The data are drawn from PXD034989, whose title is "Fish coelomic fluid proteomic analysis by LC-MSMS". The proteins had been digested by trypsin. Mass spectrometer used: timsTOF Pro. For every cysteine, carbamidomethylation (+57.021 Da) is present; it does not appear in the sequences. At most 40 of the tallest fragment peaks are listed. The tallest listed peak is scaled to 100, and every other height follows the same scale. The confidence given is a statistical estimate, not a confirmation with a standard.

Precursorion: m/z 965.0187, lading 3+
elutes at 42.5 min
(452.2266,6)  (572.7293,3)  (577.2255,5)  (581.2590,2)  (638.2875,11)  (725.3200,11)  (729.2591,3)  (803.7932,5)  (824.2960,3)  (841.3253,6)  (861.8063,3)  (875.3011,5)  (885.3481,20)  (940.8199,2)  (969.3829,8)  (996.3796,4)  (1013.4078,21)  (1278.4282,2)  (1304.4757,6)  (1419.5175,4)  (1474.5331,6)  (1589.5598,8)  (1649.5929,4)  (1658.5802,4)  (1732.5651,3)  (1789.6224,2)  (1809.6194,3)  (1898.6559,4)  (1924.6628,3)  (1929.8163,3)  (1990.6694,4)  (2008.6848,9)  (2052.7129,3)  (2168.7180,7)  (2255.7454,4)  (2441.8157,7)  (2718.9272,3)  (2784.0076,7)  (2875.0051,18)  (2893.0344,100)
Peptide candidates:
1. WEHCDIQDCTEDCMQCSGENYR - 99%
Modified residues: only the fixed ones; Explained intensity: 84%; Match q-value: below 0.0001; Order taken from the database: W1-I6, T10-E11
Fragment ions: precursor = 2893.0344 | y_8 = 1013.4078 | y_7 = 885.3481 | y_6 = 725.3200 | y_5 = 638.2875 | b_15 = 2008.6848 | b_12 = 1589.5598 | b_7 = 969.3829 | b_19 = 2441.8157 | b_16 = 2168.7180 | y_3 = 452.2266 | b_6 = 841.3253 | b_11 = 1474.5331 | y_10 = 1304.4757 | b_13++ = 875.3011 | b_17 = 2255.7454 | y_13 = 1649.5929 | y_11 = 1419.5175 | b_15-H2O = 1990.6694 | y_8-NH3 = 996.3796 | y_9++ = 572.7293 | b_21 = 2718.9272 | y_15 = 1924.6628 | b_13-NH3 = 1732.5651 | b_11-NH3++ = 729.2591 | y_16 = 2052.7129 | y_14 = 1809.6194 | y_4 = 581.2590 | b_20++ = 1278.4282 | b_14++ = 940.8199